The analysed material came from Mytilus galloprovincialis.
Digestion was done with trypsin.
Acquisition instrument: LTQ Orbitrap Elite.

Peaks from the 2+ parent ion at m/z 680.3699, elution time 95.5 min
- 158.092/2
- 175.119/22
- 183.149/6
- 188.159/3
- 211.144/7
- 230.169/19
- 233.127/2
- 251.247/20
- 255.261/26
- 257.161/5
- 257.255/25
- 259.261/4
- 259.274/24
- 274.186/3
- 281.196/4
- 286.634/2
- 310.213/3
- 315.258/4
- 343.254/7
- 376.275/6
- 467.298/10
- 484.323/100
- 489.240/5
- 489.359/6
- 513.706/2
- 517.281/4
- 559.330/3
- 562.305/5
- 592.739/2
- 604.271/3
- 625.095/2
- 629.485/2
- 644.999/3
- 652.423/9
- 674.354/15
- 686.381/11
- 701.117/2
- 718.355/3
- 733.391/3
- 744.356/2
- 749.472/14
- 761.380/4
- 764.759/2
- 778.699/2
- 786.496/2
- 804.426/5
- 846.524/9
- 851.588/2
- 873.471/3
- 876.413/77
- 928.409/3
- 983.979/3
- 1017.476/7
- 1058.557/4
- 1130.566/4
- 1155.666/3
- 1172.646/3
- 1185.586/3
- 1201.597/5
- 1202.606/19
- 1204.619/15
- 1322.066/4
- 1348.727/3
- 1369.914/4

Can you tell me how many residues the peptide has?
A total of 10 residues.

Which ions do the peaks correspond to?
175.119 (y1), 274.186 (y2), 484.323 (y4), 686.381 (y6), 1017.476 (y9), 343.254 (b1), 559.330 (b3), 674.354 (b4), 761.380 (b5), 876.413 (b6), 158.092 (y1-NH3), 257.161 (y2-NH3), 467.298 (y4-NH3), 315.258 (a1), 733.391 (a5), 183.149 (int(PI-CO)), 211.144 (int(PI)), 310.213 (int(PIV)), 230.169 (cleaved tag)

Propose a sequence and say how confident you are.
[TMT6plex]-LSEDSDPIVR (confidence 99%)